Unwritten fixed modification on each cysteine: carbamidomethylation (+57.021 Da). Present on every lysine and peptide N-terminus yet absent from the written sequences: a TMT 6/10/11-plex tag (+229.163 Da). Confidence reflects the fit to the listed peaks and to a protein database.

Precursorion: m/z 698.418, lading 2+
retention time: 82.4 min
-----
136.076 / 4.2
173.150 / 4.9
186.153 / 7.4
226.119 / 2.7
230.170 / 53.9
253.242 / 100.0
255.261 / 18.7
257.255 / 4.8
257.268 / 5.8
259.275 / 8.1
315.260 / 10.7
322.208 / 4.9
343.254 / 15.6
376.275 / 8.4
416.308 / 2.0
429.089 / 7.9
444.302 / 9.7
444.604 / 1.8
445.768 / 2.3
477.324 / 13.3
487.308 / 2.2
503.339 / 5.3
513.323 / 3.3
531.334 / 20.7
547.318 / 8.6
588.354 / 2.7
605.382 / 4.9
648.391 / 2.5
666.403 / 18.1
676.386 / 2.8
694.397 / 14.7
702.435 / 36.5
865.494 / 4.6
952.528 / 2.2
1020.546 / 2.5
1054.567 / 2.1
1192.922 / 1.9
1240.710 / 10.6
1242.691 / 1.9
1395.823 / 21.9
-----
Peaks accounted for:
376.275 y1 +K
477.324 y2 +T
605.382 y3 +Q
702.435 y4 +P
865.494 y5 +Y
952.528 y6 +S
343.254 b1 +L
444.302 b2 +T
531.334 b3 +S
694.397 b4 +Y
1020.546 b7 +PQT
588.354 y3-NH3
513.323 b3-H2O
676.386 b4-H2O
315.260 a1
416.308 a2
503.339 a3
666.403 a4
1395.823 parent
136.076 imm Y
230.170 tag ion
Peptide: LTSYPQTK [confident, 99%]
Modified residues: only the fixed ones
Chemical formula: C58[13C]8H108N12[15N]2O18
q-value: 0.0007
Species: Cyprinodon variegatus
Observed mass: 1394.821 Da
Residues the ladder does not order: none

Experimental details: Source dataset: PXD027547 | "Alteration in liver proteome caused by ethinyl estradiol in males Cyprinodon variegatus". Biological source: Cyprinodon variegatus. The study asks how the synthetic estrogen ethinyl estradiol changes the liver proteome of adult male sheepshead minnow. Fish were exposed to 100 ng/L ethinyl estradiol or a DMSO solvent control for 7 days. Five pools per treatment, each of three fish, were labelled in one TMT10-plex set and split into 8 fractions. The sample: run type: fraction series; material: liver; sex: male; TMT mix: 5 ethinyl estradiol 100 ng/L pools and 5 solvent control (DMSO) pools; time: 7 days exposure. Digestion: trypsin. The spectra were recorded on LTQ Orbitrap Elite.